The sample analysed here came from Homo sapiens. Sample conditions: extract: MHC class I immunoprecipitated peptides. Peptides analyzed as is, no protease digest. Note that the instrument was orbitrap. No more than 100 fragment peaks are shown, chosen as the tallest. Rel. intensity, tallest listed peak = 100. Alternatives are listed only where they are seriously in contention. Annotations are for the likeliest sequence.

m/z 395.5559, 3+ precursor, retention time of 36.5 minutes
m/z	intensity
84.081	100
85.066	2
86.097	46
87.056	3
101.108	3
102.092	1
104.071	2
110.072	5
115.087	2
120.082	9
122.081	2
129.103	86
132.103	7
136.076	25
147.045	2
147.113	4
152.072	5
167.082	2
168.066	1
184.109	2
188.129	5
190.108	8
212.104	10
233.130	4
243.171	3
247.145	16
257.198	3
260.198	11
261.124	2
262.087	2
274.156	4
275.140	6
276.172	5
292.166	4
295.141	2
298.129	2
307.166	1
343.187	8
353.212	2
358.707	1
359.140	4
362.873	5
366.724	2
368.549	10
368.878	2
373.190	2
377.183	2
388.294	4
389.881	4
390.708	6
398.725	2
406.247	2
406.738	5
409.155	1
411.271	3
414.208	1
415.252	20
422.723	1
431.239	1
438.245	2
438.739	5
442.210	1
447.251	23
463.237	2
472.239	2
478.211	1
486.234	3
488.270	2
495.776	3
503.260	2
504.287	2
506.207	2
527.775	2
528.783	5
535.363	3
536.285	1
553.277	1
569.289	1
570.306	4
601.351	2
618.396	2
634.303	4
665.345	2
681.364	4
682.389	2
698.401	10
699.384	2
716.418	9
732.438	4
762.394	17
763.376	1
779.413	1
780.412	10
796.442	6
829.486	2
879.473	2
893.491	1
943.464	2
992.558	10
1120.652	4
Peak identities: y1 (132.10), y2 (260.20), y3 (388.29), y4 (535.36), y6 (796.44), y6(2+) (398.73), y7 (893.49), y7(2+) (447.25), y8(2+) (528.78), b2 (292.17), b4 (503.26), b7(2+) (463.24), y2-NH3 (243.17), y5-CH4SO (618.40), y6-NH3 (779.41), y6-CH4SO(2+) (366.72), y7-CH4SO(2+) (415.25), y7-NH3(2+) (438.74), y8-CH4SO (992.56), b2-H2O (274.16), b2-NH3 (275.14), b4-NH3 (486.23), a1 (101.11), precursor-NH3(3+) (389.88), internal PNM(ox) (359.14), internal NM(ox)F (409.16), internal PNM(ox)F (506.21), internal PNM(ox)FK (634.30), K-NH3 immonium (84.08), L/I immonium (86.10), N immonium (87.06), F immonium (120.08), Y immonium (136.08)
Best candidate: KYPNM(ox)FKKI (0.99)
PTMs: oxidation on M5
Chemical formula: C56H89N13O13S
Precursor error: +3.0 ppm
Explained intensity: 50%
Cleavages seen: 8 of 8
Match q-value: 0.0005
Species: Homo sapiens
Neutral mass: 1183.646 Da